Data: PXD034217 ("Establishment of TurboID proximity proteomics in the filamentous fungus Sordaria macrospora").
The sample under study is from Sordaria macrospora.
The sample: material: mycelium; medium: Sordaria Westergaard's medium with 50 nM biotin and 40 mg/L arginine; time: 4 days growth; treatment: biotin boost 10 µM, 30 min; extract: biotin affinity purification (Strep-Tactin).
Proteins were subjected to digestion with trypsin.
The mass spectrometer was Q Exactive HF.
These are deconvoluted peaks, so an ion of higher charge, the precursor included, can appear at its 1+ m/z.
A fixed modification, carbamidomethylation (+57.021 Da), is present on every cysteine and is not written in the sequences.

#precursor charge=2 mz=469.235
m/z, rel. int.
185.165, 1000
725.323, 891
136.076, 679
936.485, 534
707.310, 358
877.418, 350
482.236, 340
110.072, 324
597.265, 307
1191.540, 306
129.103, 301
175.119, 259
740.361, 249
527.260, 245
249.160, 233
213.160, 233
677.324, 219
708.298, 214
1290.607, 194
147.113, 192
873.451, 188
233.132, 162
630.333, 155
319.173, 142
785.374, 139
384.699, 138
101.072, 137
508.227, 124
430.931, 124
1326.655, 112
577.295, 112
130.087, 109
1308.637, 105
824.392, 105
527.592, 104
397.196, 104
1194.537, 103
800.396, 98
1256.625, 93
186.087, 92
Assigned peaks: {"175.119": "y1 +R", "319.173": "y3 +SG", "482.236": "y4 +Y", "597.265": "y5 +D", "725.323": "y6 +Q", "824.392": "y7 +V", "213.160": "b2 +LV", "707.310": "y6-H2O", "708.298": "y6-NH3", "185.165": "a2", "101.072": "immonium Q", "136.076": "immonium Y"}
Sequence: LVQDYSGR - 90%
PTMs: none
Molecular formula: C40H64N12O14
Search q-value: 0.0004
Protein: Heterokaryon incompatibility domain-containing protein (SMACR_08522, A0A8S8ZHQ2)
Protein's organism: Sordaria macrospora